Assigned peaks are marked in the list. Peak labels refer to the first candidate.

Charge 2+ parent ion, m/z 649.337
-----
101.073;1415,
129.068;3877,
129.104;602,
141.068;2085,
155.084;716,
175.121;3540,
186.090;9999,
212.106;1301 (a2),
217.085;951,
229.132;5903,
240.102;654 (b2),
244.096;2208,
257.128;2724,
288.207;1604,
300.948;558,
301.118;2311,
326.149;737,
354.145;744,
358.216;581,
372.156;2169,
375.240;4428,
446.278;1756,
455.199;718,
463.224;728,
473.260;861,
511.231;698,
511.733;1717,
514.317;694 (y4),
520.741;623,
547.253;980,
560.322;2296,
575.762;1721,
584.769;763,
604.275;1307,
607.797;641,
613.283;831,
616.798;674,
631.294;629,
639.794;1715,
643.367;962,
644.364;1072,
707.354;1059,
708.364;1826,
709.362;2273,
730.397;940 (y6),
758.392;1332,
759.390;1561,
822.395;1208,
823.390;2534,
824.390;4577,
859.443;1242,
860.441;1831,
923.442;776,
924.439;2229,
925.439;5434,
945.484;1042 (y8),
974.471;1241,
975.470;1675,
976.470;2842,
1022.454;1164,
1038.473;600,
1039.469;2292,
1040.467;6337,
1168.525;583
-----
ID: (-17.03)-QQISQTDRPNK
Estimated confidence: 0.60
Observed mass: 1296.659 Da

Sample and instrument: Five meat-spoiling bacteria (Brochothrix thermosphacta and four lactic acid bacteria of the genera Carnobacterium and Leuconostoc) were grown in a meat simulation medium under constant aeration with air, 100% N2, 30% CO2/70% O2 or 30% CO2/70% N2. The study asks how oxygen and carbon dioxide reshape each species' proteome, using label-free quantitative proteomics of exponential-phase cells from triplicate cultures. The sample: material: bacterial cells; medium: meat simulation medium; time: exponential growth phase. The enzyme used for digestion was trypsin. Which instrument and fragmentation? Q Exactive HF-X and HCD.